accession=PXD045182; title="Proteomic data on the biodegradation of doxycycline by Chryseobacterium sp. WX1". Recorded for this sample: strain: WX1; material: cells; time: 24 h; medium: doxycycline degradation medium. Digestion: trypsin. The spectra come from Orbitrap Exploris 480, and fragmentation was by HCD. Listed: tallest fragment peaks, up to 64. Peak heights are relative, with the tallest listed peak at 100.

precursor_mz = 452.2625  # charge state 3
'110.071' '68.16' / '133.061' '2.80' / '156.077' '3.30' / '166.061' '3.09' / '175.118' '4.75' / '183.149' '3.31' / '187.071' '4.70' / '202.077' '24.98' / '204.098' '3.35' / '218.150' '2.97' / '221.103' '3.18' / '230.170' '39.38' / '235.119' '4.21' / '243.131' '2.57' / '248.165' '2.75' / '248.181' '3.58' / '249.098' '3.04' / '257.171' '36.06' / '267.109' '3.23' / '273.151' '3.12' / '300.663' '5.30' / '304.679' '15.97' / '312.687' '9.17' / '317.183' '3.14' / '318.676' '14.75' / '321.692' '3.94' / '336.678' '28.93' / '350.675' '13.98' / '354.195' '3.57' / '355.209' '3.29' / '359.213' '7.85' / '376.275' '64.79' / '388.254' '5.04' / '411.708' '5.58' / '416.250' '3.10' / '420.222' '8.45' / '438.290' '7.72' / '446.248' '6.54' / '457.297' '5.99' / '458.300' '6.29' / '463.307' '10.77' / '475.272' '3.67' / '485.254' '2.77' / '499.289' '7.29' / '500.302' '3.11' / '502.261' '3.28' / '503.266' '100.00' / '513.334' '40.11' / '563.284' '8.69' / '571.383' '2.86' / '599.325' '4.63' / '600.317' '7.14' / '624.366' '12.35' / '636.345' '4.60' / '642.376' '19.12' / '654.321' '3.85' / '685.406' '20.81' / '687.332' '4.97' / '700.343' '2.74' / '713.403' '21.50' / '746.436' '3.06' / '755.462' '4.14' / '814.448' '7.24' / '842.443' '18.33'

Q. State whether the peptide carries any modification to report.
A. Yes, this peptide has a TMT 6/10/11-plex tag on the N-terminus, deamidation on Q6 and a TMT 6/10/11-plex tag on K8.

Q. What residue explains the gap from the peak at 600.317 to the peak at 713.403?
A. A difference of 113.086 is observed; it matches leucine or isoleucine (L/I), residue mass 113.084.

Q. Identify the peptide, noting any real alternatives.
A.
1) [TMT6plex]-ESGPIQ[Deamidated]HK[TMT6plex]: high

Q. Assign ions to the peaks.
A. 376.275 y1 +K[TMT6plex], 513.334 y2 +H, 257.171 y2 2+, 642.376 y3 +Q[Deamidated], 321.692 y3 2+, 755.462 y4 +I, 359.213 b1 +[TMT6plex]-E, 446.248 b2 +S, 503.266 b3 +G, 600.317 b4 +P, 713.403 b5 +I, 842.443 b6 +Q[Deamidated], 624.366 y3-H2O, 485.254 b3-H2O, 475.272 a3, 685.406 a5, 814.448 a6, 243.131 int(IQ[Deamidated]), 267.109 int(Q[Deamidated]H), 110.071 immonium H, 230.170 tag ion

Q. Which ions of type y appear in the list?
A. y1, y2, y3 and y4.

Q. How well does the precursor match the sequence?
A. The error is -0.1 ppm, given a calculated m/z of 452.2625.

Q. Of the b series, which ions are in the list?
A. b1, b2, b3, b4, b5 and b6.

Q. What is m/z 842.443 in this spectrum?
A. The ion b6 accounts for m/z 842.443: the first 6 residues (ESGPIQ), charge 1+.